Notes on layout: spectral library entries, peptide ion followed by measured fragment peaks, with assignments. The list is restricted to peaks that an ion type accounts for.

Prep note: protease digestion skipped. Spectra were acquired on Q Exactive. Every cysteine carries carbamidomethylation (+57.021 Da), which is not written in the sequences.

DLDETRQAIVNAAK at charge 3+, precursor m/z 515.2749
{147.113, 119} [y1]
{186.087, 33} [int. NA]
{201.124, 999} [a2]
{214.118, 32} [int. VN]
{217.082, 19} [int. DE-CO]
{218.150, 108} [y2]
{229.118, 91} [b2]
{245.078, 33} [int. DE]
{285.156, 41} [int. VNA]
{289.187, 72} [y3]
{403.231, 87} [y4]
{502.226, 40} [int. DETR]
{502.299, 107} [y5]
{536.318, 118} [y10++]
{592.328, 36} [y11-NH3++]
{600.839, 139} [y11++]
{615.384, 39} [y6]
{649.843, 78} [y12-NH3++]
{658.353, 404} [y12++]
{814.479, 21} [y8]
{929.437, 37} [b8]
Conf.: 0.99

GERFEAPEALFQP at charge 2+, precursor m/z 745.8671
{169.097, 33} [int. AP]
{201.087, 28} [int. EA]
{226.118, 373} [y2-H2O]
{233.165, 50} [int. LF-CO]
{244.129, 37} [y2]
{261.160, 48} [int. LF]
{276.135, 259} [int. FQ]
{298.140, 60} [int. EAP]
{389.219, 34} [int. LFQ]
{394.191, 46} [b7++]
{458.712, 118} [b8++]
{494.231, 490} [b9++]
{550.772, 150} [b10++]
{619.285, 133} [b5]
{624.306, 49} [b11++]
{690.321, 267} [b6]
{888.420, 58} [a8]
{916.416, 444} [b8]
{959.463, 47} [a9]
{987.453, 768} [b9]
{1072.548, 466} [a10]
{1100.539, 999} [b10]
{1219.615, 427} [a11]
{1247.609, 487} [b11]
{1347.666, 135} [a12]
{1375.662, 247} [b12]
Conf.: 0.99